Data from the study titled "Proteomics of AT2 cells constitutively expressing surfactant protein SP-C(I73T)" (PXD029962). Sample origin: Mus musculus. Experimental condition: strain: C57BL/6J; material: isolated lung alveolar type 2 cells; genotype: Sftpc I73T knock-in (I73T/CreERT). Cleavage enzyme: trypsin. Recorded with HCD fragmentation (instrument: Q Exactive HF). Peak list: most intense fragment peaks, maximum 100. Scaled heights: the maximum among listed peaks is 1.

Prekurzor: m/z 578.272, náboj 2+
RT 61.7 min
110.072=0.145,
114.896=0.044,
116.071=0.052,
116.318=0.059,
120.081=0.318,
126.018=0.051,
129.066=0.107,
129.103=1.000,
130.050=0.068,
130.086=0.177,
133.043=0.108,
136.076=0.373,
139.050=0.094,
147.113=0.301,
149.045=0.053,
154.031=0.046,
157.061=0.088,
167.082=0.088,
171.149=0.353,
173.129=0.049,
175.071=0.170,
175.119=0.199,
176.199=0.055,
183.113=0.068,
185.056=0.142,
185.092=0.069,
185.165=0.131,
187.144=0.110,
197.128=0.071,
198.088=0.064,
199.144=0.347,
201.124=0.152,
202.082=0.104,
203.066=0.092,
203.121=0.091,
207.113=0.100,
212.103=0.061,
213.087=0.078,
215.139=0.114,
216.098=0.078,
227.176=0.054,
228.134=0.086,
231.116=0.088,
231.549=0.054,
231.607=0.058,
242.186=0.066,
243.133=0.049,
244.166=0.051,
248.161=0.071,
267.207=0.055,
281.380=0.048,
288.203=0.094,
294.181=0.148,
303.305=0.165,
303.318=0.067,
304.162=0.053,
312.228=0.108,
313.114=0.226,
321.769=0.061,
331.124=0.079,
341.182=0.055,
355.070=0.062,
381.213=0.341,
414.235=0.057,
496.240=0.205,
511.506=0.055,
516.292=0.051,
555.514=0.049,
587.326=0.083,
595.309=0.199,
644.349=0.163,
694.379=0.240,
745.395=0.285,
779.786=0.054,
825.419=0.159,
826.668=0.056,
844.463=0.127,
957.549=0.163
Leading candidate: DSQMVVDSFK
Certainty: 0.99
PTMs: none
Chemical formula: C49H78N12O18S
Share of listed intensity explained: 38%
Bond coverage: 8 of 9
Source protein: Formin-binding protein 1-like (Fnbp1l, Q8K012)
Protein's organism: Mus musculus
Residues the ladder does not order: D1-S2
Peak identities: imm F = 120.081; y1-H2O = 129.103; y1-NH3 = 130.086; y1 = 147.113; a2 = 175.071; b2-H2O = 185.056; b2 = 203.066; y2 = 294.181; b3-H2O = 313.114; b3 = 331.124; y3 = 381.213; y4 = 496.240; y5 = 595.309; y6 = 694.379; y7 = 825.419